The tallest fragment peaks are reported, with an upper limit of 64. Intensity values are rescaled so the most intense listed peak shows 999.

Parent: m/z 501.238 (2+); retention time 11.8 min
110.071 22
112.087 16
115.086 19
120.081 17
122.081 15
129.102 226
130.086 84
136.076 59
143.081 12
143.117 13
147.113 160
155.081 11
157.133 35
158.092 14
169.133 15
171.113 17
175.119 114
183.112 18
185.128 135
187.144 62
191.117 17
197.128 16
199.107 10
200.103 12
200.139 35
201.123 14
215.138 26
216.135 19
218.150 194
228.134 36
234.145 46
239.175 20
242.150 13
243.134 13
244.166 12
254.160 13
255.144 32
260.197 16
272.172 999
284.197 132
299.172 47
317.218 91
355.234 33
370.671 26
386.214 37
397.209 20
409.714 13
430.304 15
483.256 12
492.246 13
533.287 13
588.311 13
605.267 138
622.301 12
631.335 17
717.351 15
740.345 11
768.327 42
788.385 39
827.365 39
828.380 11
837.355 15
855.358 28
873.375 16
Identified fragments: y1 = 147.113, y2 = 234.145, y3 = 397.209, b5 = 605.267, b6 = 768.327, b7 = 855.358, y1-H2O = 129.102, y1-NH3 = 130.086, y2-H2O = 216.135, b7-H2O = 837.355, a2 = 191.117, a7 = 827.365, R-NH3 immonium = 112.087, F immonium = 120.081, Y immonium = 136.076
Best hit: AFRDDYSK (probable, 90%)
Modified residues: none
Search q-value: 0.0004

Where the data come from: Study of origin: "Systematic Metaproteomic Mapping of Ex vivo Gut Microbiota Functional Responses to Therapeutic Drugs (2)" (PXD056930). Conditions of this sample: organism: human gut metagenome; material: feces (ex vivo cultured gut microbiota). Proteolytic enzyme: trypsin. Fragment spectra were generated by HCD and measured on Orbitrap Exploris 480.